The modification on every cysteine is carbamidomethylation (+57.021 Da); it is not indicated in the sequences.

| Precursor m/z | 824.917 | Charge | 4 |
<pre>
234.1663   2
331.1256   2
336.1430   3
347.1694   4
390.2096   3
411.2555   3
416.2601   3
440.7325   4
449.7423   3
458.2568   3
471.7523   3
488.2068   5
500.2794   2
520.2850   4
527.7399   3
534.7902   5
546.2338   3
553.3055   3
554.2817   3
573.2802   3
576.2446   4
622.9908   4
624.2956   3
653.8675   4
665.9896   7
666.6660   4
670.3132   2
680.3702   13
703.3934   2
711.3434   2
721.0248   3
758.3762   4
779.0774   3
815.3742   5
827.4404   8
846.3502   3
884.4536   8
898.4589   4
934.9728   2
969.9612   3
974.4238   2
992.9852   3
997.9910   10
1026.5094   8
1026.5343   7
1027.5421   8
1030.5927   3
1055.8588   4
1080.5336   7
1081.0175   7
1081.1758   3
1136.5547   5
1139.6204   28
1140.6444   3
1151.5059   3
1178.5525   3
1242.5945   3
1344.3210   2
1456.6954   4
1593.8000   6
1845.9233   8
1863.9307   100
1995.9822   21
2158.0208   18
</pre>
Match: TATHAVVFAQLYMPDGQCHGLHSFLVQIR, 90%
Modifications: only the fixed ones | Elemental formula: C148H226N42O40S2 | Calculated mass: 3295.6383 Da | Intensity explained: 52% | Cleavages seen: 9 of 28 | Organism: Mus musculus | Precursor neutral mass: 3295.639 Da
Annotation: int. FAQ (347.1694), y3 (416.2601), b9-H2O++ (440.7325), b9++ (449.7423), y11++ (653.8675), b7 (680.3702), b8 (827.4404), y17++ (997.9910), b10 (1026.5343), b10 isotope (1027.5421), b11 (1139.6204), y16-H2O (1845.9233), y16 (1863.9307), y18 (2158.0208)

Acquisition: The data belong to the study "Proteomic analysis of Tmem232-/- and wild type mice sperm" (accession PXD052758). Sample source (organism): Mus musculus. The protease here was trypsin. Instrument | timsTOF Pro. Where isotope peaks gave a fragment's charge, it was converted to its singly charged m/z.